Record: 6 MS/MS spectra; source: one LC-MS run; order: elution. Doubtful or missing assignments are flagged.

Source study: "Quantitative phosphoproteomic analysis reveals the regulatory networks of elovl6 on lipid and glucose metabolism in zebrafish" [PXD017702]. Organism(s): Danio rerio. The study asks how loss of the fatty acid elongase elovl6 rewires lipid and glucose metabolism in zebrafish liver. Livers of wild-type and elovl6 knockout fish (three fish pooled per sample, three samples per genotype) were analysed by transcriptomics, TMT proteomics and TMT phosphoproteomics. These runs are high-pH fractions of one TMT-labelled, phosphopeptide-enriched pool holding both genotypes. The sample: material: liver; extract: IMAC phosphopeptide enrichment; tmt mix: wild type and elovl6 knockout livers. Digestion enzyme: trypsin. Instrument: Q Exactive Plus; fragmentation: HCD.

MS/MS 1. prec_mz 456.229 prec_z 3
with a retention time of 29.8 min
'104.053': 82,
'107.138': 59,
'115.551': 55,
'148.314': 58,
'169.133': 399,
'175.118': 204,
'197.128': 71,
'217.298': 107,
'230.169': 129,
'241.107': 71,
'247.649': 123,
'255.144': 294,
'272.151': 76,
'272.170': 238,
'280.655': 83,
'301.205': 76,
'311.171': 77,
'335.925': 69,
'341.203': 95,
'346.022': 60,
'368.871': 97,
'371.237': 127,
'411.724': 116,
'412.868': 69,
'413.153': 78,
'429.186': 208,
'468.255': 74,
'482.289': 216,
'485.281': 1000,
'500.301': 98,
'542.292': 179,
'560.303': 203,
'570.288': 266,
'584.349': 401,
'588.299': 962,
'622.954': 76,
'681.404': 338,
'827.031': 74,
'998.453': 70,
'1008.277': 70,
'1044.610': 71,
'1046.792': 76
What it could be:
#1 [TMT6plex]-ASS[Phospho]MPVNVPR, toss-up
#2 [TMT6plex]-AS[Phospho]SMPVNVPR, toss-up
Localization is not certain.
Organism: Danio rerio; Measured neutral mass: 1365.665 Da
Peak identities (top candidate):
175.12,y_1
272.17,y_2
371.24,y_3
485.28,y_4
584.35,y_5
681.40,y_6
341.20,y_6 2+
301.21,b_1
255.14,y_2-NH3
468.26,y_4-NH3
588.30,b_4-H3PO4
169.13,PV-CO internal
197.13,PV internal
311.17,PVN internal
104.05,imm. M
230.17,intact tag

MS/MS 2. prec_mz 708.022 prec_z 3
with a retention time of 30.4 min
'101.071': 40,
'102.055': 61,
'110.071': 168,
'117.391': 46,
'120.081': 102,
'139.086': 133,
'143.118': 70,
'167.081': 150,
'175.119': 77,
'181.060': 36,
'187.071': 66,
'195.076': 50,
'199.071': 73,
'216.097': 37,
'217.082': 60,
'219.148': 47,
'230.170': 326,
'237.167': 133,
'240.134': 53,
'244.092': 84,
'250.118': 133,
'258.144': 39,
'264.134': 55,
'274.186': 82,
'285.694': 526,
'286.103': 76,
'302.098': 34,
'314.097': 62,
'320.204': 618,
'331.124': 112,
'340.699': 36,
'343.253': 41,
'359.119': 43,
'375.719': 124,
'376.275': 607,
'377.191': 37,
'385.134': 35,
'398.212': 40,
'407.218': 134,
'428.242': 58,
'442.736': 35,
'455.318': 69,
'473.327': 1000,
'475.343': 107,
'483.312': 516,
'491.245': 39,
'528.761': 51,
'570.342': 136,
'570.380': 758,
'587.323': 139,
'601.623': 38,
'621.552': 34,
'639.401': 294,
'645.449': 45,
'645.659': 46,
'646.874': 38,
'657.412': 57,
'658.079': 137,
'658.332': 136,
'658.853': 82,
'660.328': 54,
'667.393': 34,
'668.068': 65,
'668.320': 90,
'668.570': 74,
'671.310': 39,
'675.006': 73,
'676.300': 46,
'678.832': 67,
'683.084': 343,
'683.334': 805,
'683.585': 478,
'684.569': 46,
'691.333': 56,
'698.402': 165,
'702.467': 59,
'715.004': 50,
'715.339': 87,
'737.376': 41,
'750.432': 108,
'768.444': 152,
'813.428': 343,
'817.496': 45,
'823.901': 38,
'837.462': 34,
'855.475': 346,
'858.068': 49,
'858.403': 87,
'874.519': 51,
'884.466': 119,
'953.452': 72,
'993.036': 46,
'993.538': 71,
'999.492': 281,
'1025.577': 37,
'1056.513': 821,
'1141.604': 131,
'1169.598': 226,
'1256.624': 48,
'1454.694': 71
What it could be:
#1 [TMT6plex]-GPVSQDADGISES[Phospho]PPK[TMT6plex], near certain
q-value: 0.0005; Organism: Danio rerio; Measured neutral mass: 2121.044 Da
Peak identities:
376.28,y_1
473.33,y_2
237.17,y_2 2+
570.38,y_3
285.69,y_3 2+
737.38,y_4
953.45,y_6
483.31,b_3
570.34,b_4
698.40,b_5
813.43,b_6
884.47,b_7
999.49,b_8
1056.51,b_9
1169.60,b_10
1256.62,b_11
639.40,y_4-H3PO4
320.20,y_4-H3PO4 2+
768.44,y_5-H3PO4
855.48,y_6-H3PO4
428.24,y_6-H3PO4 2+
1025.58,y_8-H3PO4
1454.69,b_13-H3PO4
455.32,a_3
1141.60,a_10
187.07,DA internal
199.07,SE-H2O internal
216.10,SQ internal
217.08,SE internal
240.13,GIS-H2O internal
244.09,QD internal
258.14,GIS internal
302.10,DAD internal
331.12,SQD internal
359.12,DADG internal
101.07,imm. Q
102.06,imm. E
230.17,intact tag

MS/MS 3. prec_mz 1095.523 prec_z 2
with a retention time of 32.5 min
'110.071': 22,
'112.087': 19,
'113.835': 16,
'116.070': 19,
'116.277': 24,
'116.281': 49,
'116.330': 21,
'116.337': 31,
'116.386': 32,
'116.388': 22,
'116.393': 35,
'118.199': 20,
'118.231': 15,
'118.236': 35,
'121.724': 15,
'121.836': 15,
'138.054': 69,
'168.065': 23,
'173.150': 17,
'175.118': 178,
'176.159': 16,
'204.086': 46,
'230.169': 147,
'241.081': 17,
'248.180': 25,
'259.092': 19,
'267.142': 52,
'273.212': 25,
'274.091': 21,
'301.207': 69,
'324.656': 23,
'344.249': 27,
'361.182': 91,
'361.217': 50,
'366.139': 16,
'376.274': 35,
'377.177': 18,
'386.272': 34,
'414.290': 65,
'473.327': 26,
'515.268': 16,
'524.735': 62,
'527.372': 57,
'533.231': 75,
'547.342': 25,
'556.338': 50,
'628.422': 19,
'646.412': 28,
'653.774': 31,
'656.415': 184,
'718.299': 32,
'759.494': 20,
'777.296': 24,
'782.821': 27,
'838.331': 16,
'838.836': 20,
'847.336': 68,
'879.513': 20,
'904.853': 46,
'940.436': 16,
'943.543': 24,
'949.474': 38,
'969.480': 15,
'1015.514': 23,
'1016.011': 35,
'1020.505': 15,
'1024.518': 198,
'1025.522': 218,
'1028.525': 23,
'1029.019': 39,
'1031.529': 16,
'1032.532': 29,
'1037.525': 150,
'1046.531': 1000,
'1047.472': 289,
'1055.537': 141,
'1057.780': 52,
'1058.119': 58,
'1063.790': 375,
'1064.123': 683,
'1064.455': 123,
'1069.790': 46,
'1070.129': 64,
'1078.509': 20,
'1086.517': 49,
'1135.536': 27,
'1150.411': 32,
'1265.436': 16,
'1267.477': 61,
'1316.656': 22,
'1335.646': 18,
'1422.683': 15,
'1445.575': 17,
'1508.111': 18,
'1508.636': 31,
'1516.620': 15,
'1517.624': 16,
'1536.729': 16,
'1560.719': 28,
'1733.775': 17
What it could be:
#1 [TMT6plex]-RTS[Phospho]NSSIGESSVWESVR, likely
#2 [TMT6plex]-RT[Phospho]SNSSIGESSVWESVR, long shot
Localization is not certain.
Organism: Danio rerio; Measured neutral mass: 2189.031 Da
Peak identities (top candidate):
175.12,y_1
361.22,y_3
949.47,y_8
1078.51,y_9
1135.54,y_10
1335.65,y_12
1422.68,y_13
1536.73,y_14
386.27,b_1
556.34,b_3-H3PO4
1046.53,precursor-H3PO4 2+
1086.52,precursor-H2O 2+
112.09,imm. R-NH3
230.17,intact tag

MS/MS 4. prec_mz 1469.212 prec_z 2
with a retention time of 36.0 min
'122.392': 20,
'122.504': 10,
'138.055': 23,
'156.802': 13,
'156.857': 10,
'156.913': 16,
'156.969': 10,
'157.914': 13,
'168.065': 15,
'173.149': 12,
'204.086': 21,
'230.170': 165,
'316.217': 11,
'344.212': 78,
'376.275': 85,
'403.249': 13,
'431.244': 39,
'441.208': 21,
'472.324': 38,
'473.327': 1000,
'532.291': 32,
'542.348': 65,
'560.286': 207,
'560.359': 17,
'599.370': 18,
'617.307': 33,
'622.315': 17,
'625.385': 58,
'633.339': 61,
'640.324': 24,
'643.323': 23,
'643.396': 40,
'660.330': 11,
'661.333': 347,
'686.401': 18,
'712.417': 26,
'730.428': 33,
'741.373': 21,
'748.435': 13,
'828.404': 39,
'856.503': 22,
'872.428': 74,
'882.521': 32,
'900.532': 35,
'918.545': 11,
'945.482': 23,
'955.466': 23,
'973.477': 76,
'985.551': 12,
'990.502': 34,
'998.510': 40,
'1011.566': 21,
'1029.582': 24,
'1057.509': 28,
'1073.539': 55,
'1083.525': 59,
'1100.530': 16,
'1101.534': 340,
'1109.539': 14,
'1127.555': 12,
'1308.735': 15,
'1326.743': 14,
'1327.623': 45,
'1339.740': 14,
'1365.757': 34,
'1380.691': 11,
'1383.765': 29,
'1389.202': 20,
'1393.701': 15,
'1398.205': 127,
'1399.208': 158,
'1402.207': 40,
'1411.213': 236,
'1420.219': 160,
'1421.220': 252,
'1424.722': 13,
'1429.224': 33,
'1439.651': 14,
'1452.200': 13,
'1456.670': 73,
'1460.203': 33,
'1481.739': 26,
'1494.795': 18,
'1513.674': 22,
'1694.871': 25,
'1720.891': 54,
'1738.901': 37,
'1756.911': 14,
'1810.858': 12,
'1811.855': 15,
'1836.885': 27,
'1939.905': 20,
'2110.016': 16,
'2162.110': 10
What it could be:
#1 [TMT6plex]-NSETPNTQPEEGPSIEGLSTS[Phospho]PK[TMT6plex], near certain
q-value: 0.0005; Organism: Danio rerio; Measured neutral mass: 2936.409 Da
Peak identities:
376.28,y_1
473.33,y_2
640.32,y_3
741.37,y_4
828.40,y_5
998.51,y_7
1127.56,y_8
1424.72,y_11
1481.74,y_12
1836.89,y_15
344.21,b_1
431.24,b_2
560.29,b_3
661.33,b_4
872.43,b_6
973.48,b_7
1101.53,b_8
1327.62,b_10
1456.67,b_11
1810.86,b_15
1939.91,b_16
2110.02,b_18
542.35,y_3-H3PO4
622.32,y_3-H2O
643.40,y_4-H3PO4
730.43,y_5-H3PO4
900.53,y_7-H3PO4
1029.58,y_8-H3PO4
1109.54,y_8-H2O
1326.74,y_11-H3PO4
1383.77,y_12-H3PO4
1738.90,y_15-H3PO4
643.32,b_4-H2O
955.47,b_7-H2O
1083.53,b_8-H2O
1439.65,b_11-NH3
316.22,a_1
403.25,a_2
532.29,a_3
633.34,a_4
945.48,a_7
1073.54,a_8
1420.22,precursor-H3PO4 2+
1460.20,precursor-H2O 2+
441.21,PNTQ internal
230.17,intact tag
1811.86,b_15 isotope

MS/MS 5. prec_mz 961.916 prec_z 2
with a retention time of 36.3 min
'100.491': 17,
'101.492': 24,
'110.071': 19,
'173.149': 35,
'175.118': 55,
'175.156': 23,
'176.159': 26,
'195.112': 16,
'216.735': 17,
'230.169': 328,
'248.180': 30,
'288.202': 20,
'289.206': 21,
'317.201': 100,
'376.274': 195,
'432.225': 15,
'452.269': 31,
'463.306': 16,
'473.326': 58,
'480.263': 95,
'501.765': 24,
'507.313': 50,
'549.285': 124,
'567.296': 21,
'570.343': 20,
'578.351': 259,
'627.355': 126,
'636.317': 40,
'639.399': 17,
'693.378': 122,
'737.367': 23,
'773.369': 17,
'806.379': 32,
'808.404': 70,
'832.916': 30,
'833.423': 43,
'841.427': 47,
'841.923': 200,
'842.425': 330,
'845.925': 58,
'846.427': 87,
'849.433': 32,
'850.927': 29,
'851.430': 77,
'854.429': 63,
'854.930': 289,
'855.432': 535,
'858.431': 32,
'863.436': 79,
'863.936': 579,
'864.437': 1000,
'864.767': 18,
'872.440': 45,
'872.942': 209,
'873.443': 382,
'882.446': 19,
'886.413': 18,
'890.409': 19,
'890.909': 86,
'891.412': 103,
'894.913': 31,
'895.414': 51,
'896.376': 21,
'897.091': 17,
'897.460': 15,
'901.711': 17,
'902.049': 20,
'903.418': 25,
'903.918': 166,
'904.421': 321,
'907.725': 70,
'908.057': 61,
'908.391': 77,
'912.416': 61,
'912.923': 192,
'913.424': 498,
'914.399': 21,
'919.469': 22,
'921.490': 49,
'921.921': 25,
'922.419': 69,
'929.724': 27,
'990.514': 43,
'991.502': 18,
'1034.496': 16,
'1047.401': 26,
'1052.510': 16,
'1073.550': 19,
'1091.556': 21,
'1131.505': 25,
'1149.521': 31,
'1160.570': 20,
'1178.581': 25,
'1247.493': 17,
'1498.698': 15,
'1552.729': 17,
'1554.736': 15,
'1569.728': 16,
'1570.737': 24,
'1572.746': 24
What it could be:
#1 [TMT6plex]-SYS[Phospho]STS[Phospho]IDDAMK[TMT6plex], toss-up
#2 [TMT6plex]-SYSS[Phospho]TS[Phospho]IDDAMK[TMT6plex], long shot
Localization is not certain.
Organism: Danio rerio; Measured neutral mass: 1921.817 Da
Peak identities (top candidate):
376.27,y_1
507.31,y_2
578.35,y_3
693.38,y_4
808.40,y_5
921.49,y_6
317.20,b_1
480.26,b_2
990.51,y_7-H3PO4
1091.56,y_8-H3PO4
1178.58,y_9-H3PO4
549.29,b_3-H3PO4
636.32,b_4-H3PO4
737.37,b_5-H3PO4
1247.49,b_9-H3PO4
289.21,a_1
452.27,a_2
912.92,precursor-H3PO4 2+
230.17,intact tag

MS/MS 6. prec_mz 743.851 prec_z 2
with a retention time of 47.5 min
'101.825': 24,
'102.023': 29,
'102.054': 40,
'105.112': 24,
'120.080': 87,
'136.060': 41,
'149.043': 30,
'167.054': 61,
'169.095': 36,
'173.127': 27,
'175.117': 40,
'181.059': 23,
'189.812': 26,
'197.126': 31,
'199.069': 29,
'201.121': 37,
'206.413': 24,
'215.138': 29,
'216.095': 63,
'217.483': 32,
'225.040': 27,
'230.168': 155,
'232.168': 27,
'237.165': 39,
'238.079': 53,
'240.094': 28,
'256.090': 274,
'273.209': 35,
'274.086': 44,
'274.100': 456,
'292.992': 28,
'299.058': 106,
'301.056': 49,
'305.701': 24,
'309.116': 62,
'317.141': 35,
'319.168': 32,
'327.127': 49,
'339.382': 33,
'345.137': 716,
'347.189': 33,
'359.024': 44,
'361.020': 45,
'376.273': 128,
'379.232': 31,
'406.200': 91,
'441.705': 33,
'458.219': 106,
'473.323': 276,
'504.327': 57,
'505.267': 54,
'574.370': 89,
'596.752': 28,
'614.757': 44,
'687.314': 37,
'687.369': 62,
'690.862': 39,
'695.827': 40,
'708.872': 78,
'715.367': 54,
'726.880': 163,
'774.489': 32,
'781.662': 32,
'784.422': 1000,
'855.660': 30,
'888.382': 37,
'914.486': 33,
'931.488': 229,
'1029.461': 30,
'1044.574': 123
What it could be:
#1 [Acetyl]-SSGALFPS[Phospho]LVSGSR, near certain
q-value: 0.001; Measured neutral mass: 1485.687 Da
Peak identities:
175.12,y_1
319.17,y_3
406.20,y_4
505.27,y_5
441.71,y_8 2+
1029.46,y_9
274.10,b_3
345.14,b_4
458.22,b_5
687.37,y_7-H3PO4
784.42,y_8-H3PO4
931.49,y_9-H3PO4
1044.57,y_10-H3PO4
199.07,b_2-H2O
256.09,b_3-H2O
327.13,b_4-H2O
102.05,a_1
317.14,a_4
216.10,SGA internal
120.08,imm. F